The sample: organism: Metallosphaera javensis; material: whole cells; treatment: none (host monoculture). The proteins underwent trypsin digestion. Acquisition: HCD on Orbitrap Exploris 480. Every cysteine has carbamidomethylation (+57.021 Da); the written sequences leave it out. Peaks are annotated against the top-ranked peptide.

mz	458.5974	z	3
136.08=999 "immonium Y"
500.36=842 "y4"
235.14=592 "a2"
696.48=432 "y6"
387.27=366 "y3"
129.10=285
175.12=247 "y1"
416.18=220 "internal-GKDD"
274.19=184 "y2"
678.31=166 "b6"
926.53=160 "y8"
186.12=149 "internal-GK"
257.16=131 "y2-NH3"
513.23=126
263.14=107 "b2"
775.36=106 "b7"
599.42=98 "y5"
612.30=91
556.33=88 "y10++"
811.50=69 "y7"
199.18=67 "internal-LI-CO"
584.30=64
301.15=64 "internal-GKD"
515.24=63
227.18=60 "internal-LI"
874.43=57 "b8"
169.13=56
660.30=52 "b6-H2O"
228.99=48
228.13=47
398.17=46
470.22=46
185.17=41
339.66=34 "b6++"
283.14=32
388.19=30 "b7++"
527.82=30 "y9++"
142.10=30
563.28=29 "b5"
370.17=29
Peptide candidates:
- YVGKDDPVLIVR | near certain
Molecular formula: C63H104N16O18
Theoretical neutral mass: 1372.7715 Da
Precursor error: -0.8 ppm
Matched intensity: 84%
Bonds covered: 10 of 11
Measured neutral mass: 1372.770 Da
Residues the ladder does not order: Y1-V2